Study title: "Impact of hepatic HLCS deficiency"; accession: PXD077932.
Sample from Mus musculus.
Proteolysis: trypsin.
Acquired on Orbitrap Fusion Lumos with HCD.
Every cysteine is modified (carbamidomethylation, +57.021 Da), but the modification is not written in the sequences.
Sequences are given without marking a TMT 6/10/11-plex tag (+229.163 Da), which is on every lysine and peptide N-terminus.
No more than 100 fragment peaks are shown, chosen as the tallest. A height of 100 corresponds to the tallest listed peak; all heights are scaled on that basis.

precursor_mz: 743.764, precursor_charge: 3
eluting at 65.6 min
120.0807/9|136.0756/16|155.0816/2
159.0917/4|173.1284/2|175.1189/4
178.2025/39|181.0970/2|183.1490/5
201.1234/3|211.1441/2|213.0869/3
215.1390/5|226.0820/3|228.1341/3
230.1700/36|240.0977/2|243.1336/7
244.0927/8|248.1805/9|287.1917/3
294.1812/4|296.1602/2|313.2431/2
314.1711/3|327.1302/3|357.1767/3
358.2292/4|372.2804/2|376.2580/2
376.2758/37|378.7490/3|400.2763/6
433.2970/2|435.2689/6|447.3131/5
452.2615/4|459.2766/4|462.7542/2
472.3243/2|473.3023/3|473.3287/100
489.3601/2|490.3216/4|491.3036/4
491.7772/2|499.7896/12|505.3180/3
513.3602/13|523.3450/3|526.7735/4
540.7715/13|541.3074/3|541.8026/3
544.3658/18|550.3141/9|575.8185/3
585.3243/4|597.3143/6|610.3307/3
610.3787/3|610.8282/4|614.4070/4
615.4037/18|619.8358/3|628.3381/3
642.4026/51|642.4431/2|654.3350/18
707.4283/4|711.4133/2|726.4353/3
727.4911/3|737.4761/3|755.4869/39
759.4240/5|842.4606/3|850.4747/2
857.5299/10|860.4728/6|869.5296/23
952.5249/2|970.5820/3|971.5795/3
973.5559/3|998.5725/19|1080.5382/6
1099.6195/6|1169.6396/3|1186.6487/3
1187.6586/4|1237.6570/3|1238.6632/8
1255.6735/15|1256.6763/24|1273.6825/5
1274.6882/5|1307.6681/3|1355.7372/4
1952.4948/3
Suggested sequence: GILEINETSSVLEAAPK
Confidence: near certain
Next best: none in contention
PTMs: only the fixed ones | Formula: C93[13C]8H171N21[15N]2O32 | Matched intensity: 58% | Order taken from the database: L12-E13
Assigned peaks: 215.1390: internal LE-CO, 226.0820: internal NE-H2O, 228.1341: internal IN, 230.1700: intact tag, 243.1336: internal LE, 244.0927: internal NE, 287.1917: b1, 296.1602: internal LEA-H2O, 314.1711: internal LEA, 357.1767: internal EIN, 372.2804: a2, 376.2758: y1, 400.2763: b2, 473.3287: y2, 513.3602: b3, 544.3658: y3, 614.4070: a4, 615.4037: y4, 642.4026: b4, 726.4353: y5-H2O, 727.4911: a5, 737.4761: b5-H2O, 755.4869: b5, 857.5299: y6, 869.5296: b6, 970.5820: a7, 971.5795: a7 isotope, 998.5725: b7, 1099.6195: b8, 1186.6487: b9, 1187.6586: b9 isotope, 1255.6735: b10-H2O, 1273.6825: b10, 1274.6882: b10 isotope, 1355.7372: b11-NH3